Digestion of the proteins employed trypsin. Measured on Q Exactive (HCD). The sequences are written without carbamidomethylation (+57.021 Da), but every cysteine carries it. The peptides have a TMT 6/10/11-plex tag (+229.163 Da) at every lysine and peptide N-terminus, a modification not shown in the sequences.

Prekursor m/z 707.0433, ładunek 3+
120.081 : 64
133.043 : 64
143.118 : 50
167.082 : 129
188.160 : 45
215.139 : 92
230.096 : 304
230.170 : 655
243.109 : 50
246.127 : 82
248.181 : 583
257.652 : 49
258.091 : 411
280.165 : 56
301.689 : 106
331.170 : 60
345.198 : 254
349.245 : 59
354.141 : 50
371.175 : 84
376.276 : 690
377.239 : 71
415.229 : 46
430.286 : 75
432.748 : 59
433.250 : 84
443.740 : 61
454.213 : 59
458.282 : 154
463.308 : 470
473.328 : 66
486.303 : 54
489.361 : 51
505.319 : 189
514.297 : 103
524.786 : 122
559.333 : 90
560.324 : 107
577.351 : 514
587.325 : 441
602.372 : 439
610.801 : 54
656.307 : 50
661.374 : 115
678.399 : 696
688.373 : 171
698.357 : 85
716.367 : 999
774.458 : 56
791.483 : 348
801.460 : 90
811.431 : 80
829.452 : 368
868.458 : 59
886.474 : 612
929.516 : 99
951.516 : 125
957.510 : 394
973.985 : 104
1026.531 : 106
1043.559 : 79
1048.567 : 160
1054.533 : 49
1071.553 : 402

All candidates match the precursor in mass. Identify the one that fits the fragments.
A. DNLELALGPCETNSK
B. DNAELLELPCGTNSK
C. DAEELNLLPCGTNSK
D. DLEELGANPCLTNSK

Pick D, DLEELGANPCLTNSK.

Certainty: 0.99
Matched peaks: 133.043 Imm-C(cam), 215.139 internal LT, 230.096 internal PC-CO, 230.170 tag ion, 243.109 internal GAN, 258.091 internal PC, 345.198 b1, 371.175 internal PCL, 376.276 y1, 430.286 a2, 458.282 b2, 463.308 y2, 524.786 y7 2+, 559.333 a3, 560.324 y3-NH3, 577.351 y3, 587.325 b3, 661.374 y4-NH3, 678.399 y4, 688.373 a4, 698.357 b4-H2O, 716.367 b4, 774.458 y5-NH3, 791.483 y5, 801.460 a5, 829.452 b5, 868.458 b6-H2O, 886.474 b6, 929.516 a7, 951.516 y6, 957.510 b7, 1043.559 a8, 1048.567 y7, 1054.533 b8-NH3, 1071.553 b8